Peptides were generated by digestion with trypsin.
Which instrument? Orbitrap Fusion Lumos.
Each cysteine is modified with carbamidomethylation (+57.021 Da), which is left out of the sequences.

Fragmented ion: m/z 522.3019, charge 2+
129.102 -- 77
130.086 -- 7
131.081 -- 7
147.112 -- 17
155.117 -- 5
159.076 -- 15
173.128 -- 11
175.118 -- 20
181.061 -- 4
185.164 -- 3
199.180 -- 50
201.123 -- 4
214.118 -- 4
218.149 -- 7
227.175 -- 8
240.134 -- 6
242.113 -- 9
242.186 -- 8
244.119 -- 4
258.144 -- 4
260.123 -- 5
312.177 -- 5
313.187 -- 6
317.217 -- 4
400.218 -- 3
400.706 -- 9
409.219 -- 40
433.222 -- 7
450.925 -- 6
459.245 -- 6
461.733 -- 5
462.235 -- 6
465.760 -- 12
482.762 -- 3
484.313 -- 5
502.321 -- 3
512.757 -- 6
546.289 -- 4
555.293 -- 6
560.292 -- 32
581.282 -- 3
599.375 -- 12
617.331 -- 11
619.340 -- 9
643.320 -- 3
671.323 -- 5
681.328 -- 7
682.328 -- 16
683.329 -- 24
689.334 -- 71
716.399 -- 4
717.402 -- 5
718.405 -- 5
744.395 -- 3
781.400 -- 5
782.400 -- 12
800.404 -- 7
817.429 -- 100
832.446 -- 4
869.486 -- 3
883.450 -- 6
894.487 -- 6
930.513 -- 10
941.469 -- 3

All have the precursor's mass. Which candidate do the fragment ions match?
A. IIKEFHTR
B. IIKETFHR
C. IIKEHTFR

Best fit: B

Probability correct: 99%
Peaks accounted for:
y1: 175.12
y2: 312.18
y3: 459.25
y4: 560.29
y5: 689.33
y6: 817.43
y6 2+: 409.22
y7: 930.51
y7 2+: 465.76
b2: 227.18
b4: 484.31
b7: 869.49
y5-H2O: 671.32
y6-NH3: 800.40
y6-NH3 2+: 400.71
a2: 199.18
int KE-H2O: 240.13
int IK: 242.19
int KE: 258.14